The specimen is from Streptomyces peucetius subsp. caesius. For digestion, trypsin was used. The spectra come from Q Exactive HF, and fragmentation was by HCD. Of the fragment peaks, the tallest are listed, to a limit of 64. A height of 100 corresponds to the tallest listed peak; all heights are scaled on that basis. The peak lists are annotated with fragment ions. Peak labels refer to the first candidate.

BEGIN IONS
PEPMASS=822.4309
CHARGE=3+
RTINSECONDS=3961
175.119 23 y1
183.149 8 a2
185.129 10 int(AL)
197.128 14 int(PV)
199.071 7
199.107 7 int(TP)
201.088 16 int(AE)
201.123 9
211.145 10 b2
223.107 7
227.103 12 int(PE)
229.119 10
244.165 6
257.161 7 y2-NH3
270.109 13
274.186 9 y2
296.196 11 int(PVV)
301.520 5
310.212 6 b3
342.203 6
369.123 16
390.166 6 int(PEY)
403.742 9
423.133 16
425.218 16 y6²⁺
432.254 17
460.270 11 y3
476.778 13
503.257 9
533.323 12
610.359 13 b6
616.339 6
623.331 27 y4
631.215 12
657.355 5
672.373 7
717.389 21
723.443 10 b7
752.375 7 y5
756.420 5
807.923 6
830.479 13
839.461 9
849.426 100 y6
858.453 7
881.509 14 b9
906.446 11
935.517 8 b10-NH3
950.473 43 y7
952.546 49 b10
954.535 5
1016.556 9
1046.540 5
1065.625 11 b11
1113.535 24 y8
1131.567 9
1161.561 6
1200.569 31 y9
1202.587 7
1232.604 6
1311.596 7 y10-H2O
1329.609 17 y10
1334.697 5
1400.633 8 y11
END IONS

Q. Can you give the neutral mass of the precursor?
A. A neutral mass of 2464.271 Da follows from (m/z − 1.00728) × 3.

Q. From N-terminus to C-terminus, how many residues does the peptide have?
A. Peptide length = 22 residues.

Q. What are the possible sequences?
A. {"IPVVSNLTGALAESYTPEYWVR": "99%"}